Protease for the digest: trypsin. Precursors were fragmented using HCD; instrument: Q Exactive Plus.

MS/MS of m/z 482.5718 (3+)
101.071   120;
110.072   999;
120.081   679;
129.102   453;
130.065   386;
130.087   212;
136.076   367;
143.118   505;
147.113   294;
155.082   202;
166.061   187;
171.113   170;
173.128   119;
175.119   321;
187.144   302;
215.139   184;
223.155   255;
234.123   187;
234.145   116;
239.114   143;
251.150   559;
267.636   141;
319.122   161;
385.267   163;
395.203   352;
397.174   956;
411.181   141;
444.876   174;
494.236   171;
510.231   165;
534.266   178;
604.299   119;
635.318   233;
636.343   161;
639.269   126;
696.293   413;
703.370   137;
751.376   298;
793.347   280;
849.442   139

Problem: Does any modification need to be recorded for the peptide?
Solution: Yes. Present: carbamidomethylation on C3.

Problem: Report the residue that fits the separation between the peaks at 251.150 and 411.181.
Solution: The gap equals 160.031 and corresponds to cysteine (C) with carbamidomethylation, which has a residue mass of 160.031.

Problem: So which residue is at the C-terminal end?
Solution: K (lysine).

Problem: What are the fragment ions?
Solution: {"y1+": 147.113, "y2+": 234.145, "y4+": 534.266, "y4++": 267.636, "y5+": 635.318, "y7+": 849.442, "y10+++": 444.876, "b2+": 251.150, "b3+": 411.181, "y1-H2O+": 129.102, "y1-NH3+": 130.087, "a2+": 223.155, "immonium H": 110.072, "immonium Y": 136.076}

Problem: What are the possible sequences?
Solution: {"LHC[Carbamidomethyl]WTLTHYSK": "secure"}
Another precursor seems to contribute: GIPGEDGYR [z=2] - b2+ 171.113, y1+ 175.119, y3+ 395.203, y4+ 510.231, y5+ 639.269, y6+ 696.293, y7+ 793.347